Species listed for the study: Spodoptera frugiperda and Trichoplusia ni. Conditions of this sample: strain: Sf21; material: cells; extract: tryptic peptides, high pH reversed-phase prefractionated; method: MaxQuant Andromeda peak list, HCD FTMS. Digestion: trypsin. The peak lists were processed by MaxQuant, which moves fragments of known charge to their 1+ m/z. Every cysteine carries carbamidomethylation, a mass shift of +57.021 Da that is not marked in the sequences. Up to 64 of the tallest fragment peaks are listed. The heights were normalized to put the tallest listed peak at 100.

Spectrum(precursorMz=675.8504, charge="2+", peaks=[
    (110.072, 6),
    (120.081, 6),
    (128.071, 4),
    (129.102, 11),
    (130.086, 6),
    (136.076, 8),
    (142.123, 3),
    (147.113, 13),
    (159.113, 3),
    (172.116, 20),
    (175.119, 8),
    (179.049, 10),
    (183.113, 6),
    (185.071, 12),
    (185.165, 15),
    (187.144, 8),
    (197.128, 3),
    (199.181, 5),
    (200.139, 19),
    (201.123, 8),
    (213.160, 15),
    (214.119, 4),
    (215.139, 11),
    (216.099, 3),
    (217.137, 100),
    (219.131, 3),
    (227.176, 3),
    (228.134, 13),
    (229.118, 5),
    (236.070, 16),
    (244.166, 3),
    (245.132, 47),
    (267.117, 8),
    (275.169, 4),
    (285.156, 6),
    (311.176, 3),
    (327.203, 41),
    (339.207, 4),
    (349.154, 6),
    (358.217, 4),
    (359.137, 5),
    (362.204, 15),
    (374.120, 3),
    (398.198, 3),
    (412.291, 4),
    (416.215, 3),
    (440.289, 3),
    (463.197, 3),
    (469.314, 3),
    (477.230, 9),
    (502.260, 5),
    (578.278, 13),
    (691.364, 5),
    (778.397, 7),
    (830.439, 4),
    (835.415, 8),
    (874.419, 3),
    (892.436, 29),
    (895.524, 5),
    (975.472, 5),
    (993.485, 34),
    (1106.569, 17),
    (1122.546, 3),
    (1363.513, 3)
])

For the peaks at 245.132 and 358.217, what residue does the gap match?
Delta = 113.085; match: leucine or isoleucine (L/I) (residue mass 113.084).

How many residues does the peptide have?
A total of 13 residues.

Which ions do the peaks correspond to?
- 147.113: y1 +K
- 275.169: y2 +Q
- 362.204: y3 +S
- 477.230: y4 +D
- 578.278: y5 +T
- 691.364: y6 +L
- 778.397: y7 +S
- 835.415: y8 +G
- 892.436: y9 +G
- 993.485: y10 +T
- 1106.569: y11 +I
- 245.132: b2 +MI
- 358.217: b3 +I
- 129.102: y1-H2O
- 130.086: y1-NH3
- 874.419: y9-H2O
- 975.472: y10-H2O
- 217.137: a2
- 183.113: int. SL-H2O
- 187.144: int. IT-CO
- 197.128: int. IT-H2O
- 199.181: int. II-CO
- 201.123: int. SL
- 215.139: int. IT
- 216.099: int. SQ
- 227.176: int. II

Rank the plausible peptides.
{"MIITGGSLTDSQK": "99%"}

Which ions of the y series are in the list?
y1, y2, y3, y4, y5, y6, y7, y8, y9, y10 and y11.